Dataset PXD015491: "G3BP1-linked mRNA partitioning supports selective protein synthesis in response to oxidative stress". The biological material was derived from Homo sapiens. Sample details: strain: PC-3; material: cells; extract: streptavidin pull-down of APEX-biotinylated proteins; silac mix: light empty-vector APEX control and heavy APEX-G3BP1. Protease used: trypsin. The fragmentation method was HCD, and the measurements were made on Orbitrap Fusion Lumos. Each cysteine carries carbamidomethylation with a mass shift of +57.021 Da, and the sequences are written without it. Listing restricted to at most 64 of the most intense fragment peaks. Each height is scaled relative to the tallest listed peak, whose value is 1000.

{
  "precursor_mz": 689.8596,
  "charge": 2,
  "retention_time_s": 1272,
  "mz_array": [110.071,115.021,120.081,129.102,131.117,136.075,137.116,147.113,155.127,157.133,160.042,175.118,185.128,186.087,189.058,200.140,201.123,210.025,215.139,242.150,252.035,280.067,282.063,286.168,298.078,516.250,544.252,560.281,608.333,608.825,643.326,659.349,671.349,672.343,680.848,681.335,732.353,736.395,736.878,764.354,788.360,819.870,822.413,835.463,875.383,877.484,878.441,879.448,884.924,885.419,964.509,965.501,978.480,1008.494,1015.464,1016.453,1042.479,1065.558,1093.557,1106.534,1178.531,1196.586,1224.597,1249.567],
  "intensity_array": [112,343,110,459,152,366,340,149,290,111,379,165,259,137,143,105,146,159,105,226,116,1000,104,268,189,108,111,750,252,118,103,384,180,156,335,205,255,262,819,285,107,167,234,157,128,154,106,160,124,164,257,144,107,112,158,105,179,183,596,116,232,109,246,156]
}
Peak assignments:
137.116,y1-18
155.127,y1
286.168,y2
544.252,y4
608.333,b5
643.326,y5
680.848,precursor-18^2+
681.335,precursor-17^2+
736.395,b6
835.463,b7
964.509,b8
1065.558,a9
1093.557,b9
1224.597,b10
Best match: R(+10.01)ALEQQVEEMK(+8.01)
Chance of being right: 0.99
Modified residues: a heavy SILAC label on R1 and a heavy SILAC label on K11
Molecular formula: C44[13C]12H97N11[15N]6O20S
Precursor error: +0.4 ppm
Cleavages seen: 6 of 10
Protein: Myosin-9 (MYH9, P35579)
Taxon: Homo sapiens
Observed mass: 1377.705 Da
Order not shown by the fragments: R1-Q5